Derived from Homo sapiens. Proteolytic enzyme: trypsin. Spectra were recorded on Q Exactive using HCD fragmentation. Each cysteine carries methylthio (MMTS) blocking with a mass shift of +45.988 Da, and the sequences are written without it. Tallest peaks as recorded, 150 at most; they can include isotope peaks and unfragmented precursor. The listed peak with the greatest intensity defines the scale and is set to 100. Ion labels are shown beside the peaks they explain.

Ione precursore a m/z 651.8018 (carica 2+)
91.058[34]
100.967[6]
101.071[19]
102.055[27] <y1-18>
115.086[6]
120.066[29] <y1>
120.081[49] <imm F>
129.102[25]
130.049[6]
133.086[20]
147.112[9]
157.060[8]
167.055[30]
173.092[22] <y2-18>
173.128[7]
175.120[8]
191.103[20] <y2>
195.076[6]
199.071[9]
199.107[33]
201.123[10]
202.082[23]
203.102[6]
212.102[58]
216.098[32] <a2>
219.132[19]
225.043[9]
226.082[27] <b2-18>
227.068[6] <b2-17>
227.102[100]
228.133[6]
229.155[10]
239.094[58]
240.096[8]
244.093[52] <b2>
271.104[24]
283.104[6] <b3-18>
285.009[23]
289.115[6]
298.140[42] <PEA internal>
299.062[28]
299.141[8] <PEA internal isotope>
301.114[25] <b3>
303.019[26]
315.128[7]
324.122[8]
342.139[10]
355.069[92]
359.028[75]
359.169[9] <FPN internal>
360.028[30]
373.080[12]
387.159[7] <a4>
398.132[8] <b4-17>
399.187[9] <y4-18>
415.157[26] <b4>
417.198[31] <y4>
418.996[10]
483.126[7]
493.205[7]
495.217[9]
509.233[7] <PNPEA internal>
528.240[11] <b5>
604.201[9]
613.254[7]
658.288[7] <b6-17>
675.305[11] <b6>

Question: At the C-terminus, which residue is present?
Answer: T, that is, threonine.

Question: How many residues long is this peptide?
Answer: Length: 12 residues.

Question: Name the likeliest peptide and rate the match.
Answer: NEGNIFPNPEAT
Confidence: very strong, 99%
Close rivals: -

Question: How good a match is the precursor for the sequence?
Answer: Referenced to the computed m/z of 651.8017, the error is +0.2 ppm.

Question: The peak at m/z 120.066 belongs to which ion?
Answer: The peak at m/z 120.066 belongs to y1, i.e. the last residue (T), charge 1+.

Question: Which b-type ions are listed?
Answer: b2, b3, b4, b5 and b6.

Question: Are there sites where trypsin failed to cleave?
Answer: The peptide contains none.